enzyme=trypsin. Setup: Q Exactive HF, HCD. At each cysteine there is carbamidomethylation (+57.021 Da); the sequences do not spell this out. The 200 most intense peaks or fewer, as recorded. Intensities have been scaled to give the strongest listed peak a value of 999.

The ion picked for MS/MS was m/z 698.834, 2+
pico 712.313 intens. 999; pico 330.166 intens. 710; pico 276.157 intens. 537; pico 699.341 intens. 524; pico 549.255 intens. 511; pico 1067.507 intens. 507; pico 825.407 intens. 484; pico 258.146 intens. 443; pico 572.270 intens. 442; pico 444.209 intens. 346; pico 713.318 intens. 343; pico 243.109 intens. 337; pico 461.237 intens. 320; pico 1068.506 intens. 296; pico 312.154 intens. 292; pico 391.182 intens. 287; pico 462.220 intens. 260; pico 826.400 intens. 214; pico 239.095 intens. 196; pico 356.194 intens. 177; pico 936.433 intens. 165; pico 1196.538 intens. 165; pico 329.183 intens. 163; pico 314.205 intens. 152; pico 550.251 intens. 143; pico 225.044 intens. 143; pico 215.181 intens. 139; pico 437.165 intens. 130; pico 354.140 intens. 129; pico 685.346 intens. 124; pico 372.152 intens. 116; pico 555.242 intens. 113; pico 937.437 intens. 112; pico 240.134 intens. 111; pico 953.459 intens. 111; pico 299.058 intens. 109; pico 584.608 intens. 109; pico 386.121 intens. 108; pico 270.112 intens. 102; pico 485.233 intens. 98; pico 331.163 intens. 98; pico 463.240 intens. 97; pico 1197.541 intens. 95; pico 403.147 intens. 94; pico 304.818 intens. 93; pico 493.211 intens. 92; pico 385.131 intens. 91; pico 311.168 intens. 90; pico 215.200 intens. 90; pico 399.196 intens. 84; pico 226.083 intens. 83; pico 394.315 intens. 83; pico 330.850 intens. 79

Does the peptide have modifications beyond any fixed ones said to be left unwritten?
Yes (lactylation on K1).

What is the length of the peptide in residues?
It contains 11 residues.

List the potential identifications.
K[Lactyl]ENQIYSADEK [90%]

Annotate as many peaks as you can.
276.157 y2, 391.182 y3, 462.220 y4, 549.255 y5, 712.313 y6, 825.407 y7, 953.459 y8, 1067.507 y9, 1196.538 y10, 330.166 b2, 444.209 b3, 572.270 b4, 685.346 b5, 258.146 y2-H2O, 936.433 y8-NH3, 312.154 b2-H2O, 555.242 b4-NH3, 243.109 NQ internal, 354.140 ENQ-H2O internal, 356.194 NQI internal, 372.152 ENQ internal, 403.147 SADE internal, 437.165 YSAD internal, 485.233 ENQI internal, 713.318 y6 13C, 937.437 y8-NH3 13C, 1068.506 y9 13C, 1197.541 y10 13C

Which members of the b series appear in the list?
b2, b3, b4 and b5.

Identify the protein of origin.
NKAP-like protein (NKAPL, Q5M9Q1), residues 356 to 366; it is shared, with other genes numbering 1.

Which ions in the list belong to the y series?
y2, y3, y4, y5, y6, y7, y8, y9 and y10.

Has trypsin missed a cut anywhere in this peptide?
None were missed.